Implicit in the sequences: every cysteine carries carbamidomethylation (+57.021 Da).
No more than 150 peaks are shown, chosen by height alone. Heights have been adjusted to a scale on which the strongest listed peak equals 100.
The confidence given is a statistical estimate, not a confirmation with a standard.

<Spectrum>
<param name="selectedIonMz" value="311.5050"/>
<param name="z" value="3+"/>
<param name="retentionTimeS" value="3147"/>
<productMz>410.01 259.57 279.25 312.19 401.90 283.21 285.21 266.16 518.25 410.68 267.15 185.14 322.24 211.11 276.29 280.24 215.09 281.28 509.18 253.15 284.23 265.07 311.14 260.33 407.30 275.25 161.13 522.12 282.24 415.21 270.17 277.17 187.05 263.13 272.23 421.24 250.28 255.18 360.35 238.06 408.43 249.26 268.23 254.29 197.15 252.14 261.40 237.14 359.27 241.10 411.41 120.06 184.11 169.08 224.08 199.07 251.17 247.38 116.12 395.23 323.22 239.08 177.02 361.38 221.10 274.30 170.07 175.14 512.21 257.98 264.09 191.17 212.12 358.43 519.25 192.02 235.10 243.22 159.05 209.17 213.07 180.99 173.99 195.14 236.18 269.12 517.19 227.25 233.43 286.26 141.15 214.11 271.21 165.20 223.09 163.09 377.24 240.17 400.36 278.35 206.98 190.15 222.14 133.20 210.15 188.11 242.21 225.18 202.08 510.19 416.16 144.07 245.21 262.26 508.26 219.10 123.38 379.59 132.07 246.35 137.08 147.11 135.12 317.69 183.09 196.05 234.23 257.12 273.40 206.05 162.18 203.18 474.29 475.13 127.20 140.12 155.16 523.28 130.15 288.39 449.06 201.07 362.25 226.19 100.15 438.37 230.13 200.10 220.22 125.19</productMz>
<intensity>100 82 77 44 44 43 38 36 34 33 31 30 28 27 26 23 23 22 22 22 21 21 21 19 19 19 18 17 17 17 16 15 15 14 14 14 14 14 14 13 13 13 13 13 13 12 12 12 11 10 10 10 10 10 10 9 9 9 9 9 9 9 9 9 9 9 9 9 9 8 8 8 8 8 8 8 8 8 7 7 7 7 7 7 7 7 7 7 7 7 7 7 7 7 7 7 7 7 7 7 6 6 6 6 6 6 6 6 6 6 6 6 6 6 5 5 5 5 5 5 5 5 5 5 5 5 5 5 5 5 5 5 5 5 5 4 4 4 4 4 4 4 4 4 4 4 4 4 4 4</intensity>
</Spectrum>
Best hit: IWDPVHR[+10.0083]
Match probability: 90%
Modified residues: a heavy SILAC label on R7
Monoisotopic mass: 931.4904 Da
Mass error: +3.0 ppm
Explained intensity: 17%
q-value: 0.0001
Fragment ions: 185.14 = y1, 322.24 = y2, 421.24 = y3, 518.25 = y4, 259.57 = y4^2, 410.01 = y6^2, 415.21 = b3, 512.21 = b4, 416.16 = b3 iso1, 519.25 = y4 iso1

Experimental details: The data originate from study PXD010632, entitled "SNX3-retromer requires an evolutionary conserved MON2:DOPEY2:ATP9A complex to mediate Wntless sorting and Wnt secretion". The sample was prepared from Homo sapiens. Conditions of this sample: strain: RPE-1; material: cell lysate; extract: GFP nanotrap immunoprecipitation; silac channels: GFP (light), GFP-SNX3 (medium), GFP-SNX12 (heavy). The digesting enzyme was trypsin. These are CID spectra acquired on LTQ Orbitrap Velos. Low-resolution MS/MS; allow 0.5 m/z on fragment masses.